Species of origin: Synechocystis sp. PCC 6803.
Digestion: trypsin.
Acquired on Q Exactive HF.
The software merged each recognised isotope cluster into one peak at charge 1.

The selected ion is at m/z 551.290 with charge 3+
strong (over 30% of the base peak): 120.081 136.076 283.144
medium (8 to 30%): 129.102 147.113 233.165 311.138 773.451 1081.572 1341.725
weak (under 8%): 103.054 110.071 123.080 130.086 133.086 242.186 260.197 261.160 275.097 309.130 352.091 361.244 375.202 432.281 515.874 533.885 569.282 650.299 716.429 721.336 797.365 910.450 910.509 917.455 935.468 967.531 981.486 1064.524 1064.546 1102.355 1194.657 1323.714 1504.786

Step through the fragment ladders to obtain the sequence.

Converting the precursor at m/z 551.290 (3+) to neutral mass gives 1650.848 Da.

y ladder (C-terminus first), start = water + proton (19.018):
y1 147.113: +128.095 = K
y2 260.197: +113.084 = L/I
y3 361.244: +101.047 = T
y4 432.281: +71.037 = A
y? 716.429: +284.148 = a gap that fits Q + R (order open)
y? 773.451: +57.022 = G
y? 910.509: +137.058 = H
y? 967.531: +57.022 = G
y? 1081.572: +114.041 = N
y? 1194.657: +113.085 = L/I
y? 1341.725: +147.068 = F
y? 1504.786: +163.061 = Y
Final y -> MH+: 147.07 = F

Sequence with mass gaps: FYFLNGHG[284.148]ATLK. Leu and Ile weigh the same, so both are written L.

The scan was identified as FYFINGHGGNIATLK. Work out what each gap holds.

Gap 284.148 -> GNI (284.148)
The whole peptide comes to 1650.852 Da, against 1650.848 measured.

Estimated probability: 0.99
Annotation: 110.07 -> imm. H, 120.08 -> imm. F, 129.10 -> y1-H2O, 130.09 -> y1-NH3, 136.08 -> imm. Y, 147.11 -> y1, 233.17 -> int. FI-CO, 242.19 -> y2-H2O, 260.20 -> y2, 261.16 -> int. FI, 283.14 -> a2, 309.13 -> int. NGH, 311.14 -> b2, 361.24 -> y3, 375.20 -> int. FIN, 432.28 -> y4, 716.43 -> y7, 773.45 -> y8, 910.51 -> y9, 967.53 -> y10, 1064.55 -> y11-NH3, 1081.57 -> y11, 1194.66 -> y12, 1323.71 -> y13-H2O, 1341.73 -> y13, 1504.79 -> y14